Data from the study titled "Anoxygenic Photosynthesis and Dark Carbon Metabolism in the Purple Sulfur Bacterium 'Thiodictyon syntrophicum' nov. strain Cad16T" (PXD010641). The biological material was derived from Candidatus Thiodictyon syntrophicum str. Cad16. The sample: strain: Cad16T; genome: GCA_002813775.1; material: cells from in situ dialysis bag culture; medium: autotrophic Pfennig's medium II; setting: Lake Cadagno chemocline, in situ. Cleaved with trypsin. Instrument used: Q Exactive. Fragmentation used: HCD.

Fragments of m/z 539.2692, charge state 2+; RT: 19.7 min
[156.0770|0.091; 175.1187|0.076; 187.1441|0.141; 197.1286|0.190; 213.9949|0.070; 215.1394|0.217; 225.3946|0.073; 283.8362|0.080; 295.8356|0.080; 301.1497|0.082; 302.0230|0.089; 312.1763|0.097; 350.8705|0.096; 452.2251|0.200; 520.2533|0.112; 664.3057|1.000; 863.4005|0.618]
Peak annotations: 175.1187 -> y1, 452.2251 -> y3, 664.3057 -> y5, 863.4005 -> y7, 215.1394 -> b2, 197.1286 -> b2-H2O, 187.1441 -> a2, 301.1497 -> int. TAQ
Ranked matches:
- ITAQPDYNR [99%]
Modifications: none
Molecular formula: C46H72N14O16
Theoretical neutral mass: 1076.5251 Da
Mass error: -1.1 ppm
Matched intensity: 76%
Cleavages seen: 4 of 8
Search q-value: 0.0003
Protein: Ammonium transporter (THSYN_06875, A0A2K8U554)
Position in protein: 390-398
Protein's organism: Candidatus Thiodictyon
Residues whose order the peaks leave open: I1-T2, A3-Q4, P5-D6, Y7-N8